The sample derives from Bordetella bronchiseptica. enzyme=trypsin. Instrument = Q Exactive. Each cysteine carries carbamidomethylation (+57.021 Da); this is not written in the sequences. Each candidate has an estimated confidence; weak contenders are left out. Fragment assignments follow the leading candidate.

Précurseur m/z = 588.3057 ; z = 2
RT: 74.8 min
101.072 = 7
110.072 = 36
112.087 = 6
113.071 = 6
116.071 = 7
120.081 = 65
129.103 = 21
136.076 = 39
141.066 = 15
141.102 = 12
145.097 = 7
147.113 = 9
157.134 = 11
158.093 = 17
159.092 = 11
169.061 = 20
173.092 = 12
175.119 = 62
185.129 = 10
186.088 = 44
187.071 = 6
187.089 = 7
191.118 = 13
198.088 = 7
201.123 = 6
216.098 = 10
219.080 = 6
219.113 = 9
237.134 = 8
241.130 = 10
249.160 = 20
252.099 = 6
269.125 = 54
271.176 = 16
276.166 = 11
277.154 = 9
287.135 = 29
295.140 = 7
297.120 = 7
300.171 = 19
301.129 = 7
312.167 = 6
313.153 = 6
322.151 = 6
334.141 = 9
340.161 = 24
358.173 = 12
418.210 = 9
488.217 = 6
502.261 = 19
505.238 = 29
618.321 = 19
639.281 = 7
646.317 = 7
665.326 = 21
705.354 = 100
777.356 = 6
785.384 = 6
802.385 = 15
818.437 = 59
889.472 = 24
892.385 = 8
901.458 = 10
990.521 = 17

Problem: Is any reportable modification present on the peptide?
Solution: No, nothing to report.

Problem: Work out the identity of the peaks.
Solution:
112.087,imm(R-NH3)
145.097,int TA-CO
157.134,int AI-CO
158.093,a2
169.061,b2-NH3
173.092,int TA
175.119,y1
185.129,int AI
186.088,b2
187.071,int GE
187.089,b2 13C
198.088,int NT-H2O
201.123,int IS
216.098,int NT
269.125,b3-H2O
287.135,b3
340.161,b4-H2O
358.173,b4
418.210,y4
505.238,y5
618.321,y6
705.354,y7
818.437,y8
889.472,y9
990.521,y10

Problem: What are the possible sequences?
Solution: ANTAISLSGGER
Confidence: 99%
Probable second peptide in the scan: YIVHYPETR, charge 2, m/z 589.30; its peaks: y2 276.166, b2 277.154, y4 502.261, y5 665.326, y6 802.385, y7 901.458